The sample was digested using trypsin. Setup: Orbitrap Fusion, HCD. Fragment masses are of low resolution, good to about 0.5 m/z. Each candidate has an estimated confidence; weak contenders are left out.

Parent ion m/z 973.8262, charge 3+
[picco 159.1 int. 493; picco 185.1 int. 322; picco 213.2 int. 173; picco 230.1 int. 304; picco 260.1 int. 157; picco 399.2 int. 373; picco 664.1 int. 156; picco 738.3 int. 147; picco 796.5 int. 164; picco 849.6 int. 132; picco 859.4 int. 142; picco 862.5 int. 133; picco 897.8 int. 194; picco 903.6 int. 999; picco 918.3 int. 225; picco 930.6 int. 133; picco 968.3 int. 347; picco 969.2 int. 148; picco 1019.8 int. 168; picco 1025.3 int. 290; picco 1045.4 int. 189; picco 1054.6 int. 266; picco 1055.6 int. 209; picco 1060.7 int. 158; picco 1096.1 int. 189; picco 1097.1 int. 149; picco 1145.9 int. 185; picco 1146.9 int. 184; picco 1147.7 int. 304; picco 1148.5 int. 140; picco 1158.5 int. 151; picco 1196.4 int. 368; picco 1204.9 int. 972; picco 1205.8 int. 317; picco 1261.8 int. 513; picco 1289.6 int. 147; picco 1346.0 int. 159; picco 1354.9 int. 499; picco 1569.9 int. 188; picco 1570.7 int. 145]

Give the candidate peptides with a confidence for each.
LVWLDNAATTHKPQSVIDATSEFYGR, 0.99

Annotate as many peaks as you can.
859.4 y7
1045.4 y9
1158.5 y10
1569.9 y14
849.6 y15^2
918.3 y16^2
1054.6 y19^2
1204.9 y22^2
903.6 y24^3
213.2 b2
399.2 b3
664.1 b18^3
185.1 a2
159.1 W immonium